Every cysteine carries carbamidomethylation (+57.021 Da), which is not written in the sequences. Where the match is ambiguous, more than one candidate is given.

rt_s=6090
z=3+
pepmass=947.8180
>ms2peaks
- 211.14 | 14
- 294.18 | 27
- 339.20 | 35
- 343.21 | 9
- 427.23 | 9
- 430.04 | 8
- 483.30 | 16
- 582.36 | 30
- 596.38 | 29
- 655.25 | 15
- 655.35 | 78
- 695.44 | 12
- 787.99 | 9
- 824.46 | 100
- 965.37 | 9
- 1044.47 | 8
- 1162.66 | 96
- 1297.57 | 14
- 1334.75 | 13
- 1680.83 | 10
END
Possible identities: {"ALSQPEDGSGEPEPLTAPLQPEALAPAR": "low"}
Ion assignments:
824.46  y8
1162.66  y11
339.20  PLQ internal
1297.57  b13
211.14  PL internal
1334.75  y13
343.21  y3

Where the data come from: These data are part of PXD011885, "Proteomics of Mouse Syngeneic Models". Sampled organism(s): Mus musculus. Sample conditions: strain: F9; tumor type: teratocarcinoma; extract: membrane-enriched fraction. Protease: trypsin. Fragmentation was carried out by HCD, with Q Exactive as the instrument.